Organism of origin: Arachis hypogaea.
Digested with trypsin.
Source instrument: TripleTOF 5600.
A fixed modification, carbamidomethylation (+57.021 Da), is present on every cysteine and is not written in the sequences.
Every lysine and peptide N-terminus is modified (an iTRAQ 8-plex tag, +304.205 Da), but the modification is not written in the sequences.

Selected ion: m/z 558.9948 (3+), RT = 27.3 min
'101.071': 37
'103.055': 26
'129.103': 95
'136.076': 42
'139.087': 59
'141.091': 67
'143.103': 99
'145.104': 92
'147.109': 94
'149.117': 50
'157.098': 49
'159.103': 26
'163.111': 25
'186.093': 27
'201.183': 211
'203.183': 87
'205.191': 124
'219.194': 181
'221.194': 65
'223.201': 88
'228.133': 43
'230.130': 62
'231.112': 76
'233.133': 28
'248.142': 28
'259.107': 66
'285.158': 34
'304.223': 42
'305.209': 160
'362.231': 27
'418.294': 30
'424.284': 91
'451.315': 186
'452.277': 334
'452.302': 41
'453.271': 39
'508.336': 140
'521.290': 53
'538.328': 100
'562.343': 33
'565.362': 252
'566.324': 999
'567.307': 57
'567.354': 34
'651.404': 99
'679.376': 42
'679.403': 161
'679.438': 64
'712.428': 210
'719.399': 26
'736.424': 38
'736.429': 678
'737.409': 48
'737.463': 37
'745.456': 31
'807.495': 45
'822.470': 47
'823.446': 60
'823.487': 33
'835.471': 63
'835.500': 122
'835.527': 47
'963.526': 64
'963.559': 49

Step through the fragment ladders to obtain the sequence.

The neutral mass calculated from the precursor m/z 558.9948 and charge 3+ is 1673.963 Da.

y series, reading in from the C-terminus, initial value water plus a proton (19.018):
y1 451.315: +432.297 = K(+304.21)
y2 508.336: +57.021 = G
y3 565.362: +57.026 = G
y4 712.428: +147.066 = F
From: last y ion; to: whole peptide (MH+); difference: 962.54 = an unassigned stretch

The b ions, taken from the N-terminus, build up from a proton (1.007):
b1 452.277: +451.270 = F with the terminal +304.21
b2 566.324: +114.047 = N
b3 679.403: +113.079 = L/I
b4 736.429: +57.026 = G
b5 835.500: +99.071 = V
b6 963.559: +128.059 = Q

The spectrum matches FNIGVQFGGK, whose calculated mass is 1673.971 Da. Caveat: nothing in these steps tells L from I.

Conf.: secure
What each peak is:
| m/z | ion |
|---|---|
| 101.071 | Q immonium |
| 129.103 | int(GV-CO) |
| 157.098 | int(GV) |
| 228.133 | int(NI) |
| 285.158 | int(NIG) |
| 424.284 | a1 |
| 451.315 | y1 |
| 452.277 | b1 |
| 508.336 | y2 |
| 538.328 | a2 |
| 565.362 | y3 |
| 566.324 | b2 |
| 651.404 | a3 |
| 679.403 | b3 |
| 712.428 | y4 |
| 719.399 | b4-NH3 |
| 736.429 | b4 |
| 823.446 | y5-NH3 |
| 835.500 | b5 |
| 963.559 | b6 |